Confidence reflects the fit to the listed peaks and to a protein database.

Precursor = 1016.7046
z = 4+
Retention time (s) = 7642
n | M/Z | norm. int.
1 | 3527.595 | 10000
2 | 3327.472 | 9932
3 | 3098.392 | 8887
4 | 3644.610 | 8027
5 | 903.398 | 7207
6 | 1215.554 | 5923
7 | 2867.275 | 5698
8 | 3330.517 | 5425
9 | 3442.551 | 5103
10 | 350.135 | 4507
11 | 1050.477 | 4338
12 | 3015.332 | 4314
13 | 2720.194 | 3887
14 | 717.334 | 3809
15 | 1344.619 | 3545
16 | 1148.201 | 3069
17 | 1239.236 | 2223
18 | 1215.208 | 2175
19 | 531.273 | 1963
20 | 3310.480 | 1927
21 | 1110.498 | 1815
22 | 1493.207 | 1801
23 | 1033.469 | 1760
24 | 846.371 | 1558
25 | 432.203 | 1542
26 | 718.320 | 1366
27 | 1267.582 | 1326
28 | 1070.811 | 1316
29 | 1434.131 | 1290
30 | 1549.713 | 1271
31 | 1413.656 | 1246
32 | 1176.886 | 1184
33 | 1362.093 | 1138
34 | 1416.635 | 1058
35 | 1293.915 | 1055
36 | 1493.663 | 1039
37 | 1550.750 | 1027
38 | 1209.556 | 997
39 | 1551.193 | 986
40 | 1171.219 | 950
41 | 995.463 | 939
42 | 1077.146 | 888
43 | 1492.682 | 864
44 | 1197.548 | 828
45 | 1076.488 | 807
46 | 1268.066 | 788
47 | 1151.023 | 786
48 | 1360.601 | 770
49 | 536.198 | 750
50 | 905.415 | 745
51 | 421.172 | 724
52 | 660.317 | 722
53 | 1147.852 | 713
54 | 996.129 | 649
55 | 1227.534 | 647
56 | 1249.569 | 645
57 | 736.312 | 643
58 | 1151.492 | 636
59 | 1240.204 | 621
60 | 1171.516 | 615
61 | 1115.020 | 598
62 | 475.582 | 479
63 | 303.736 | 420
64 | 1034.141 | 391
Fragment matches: 350.14 b3; 421.17 b4; 432.20 y3; 531.27 y4; 536.20 b5; 660.32 y5; 717.33 y6; 736.31 b7; 846.37 y7; 903.40 y8; 1033.47 y28+++; 1050.48 y9; 1076.49 y29+++; 1115.02 y19++; 1147.85 y31+++; 1176.89 y32+++; 1197.55 y10; 1215.21 y33+++; 1344.62 y11; 1360.60 b26++; 1434.13 b27++; 1549.71 y28++; 2720.19 b26; 2867.28 b27; 3098.39 y28; 3310.48 y30-H2O
Rank 1: ADYADSLTEN(deam)GTHGSDSLESAQREIAFFFGEGEVC(cam)PR, 60%; or ADYADSLTENGTHGSDSLESAQ(deam)REIAFFFGEGEVC(cam)PR, 20%
Neutral mass: 4062.789 Da

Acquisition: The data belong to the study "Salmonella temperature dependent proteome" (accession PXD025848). Sample: Salmonella enterica subsp. enterica serovar Typhimurium str. 14028S. Sample details: strain: 14028s (NCTC 12023); genotype: wild type; material: whole cell lysate; treatment: growth temperature 20 °C; medium: LB medium. Protein digestion was performed with trypsin. Recorded on Q Exactive.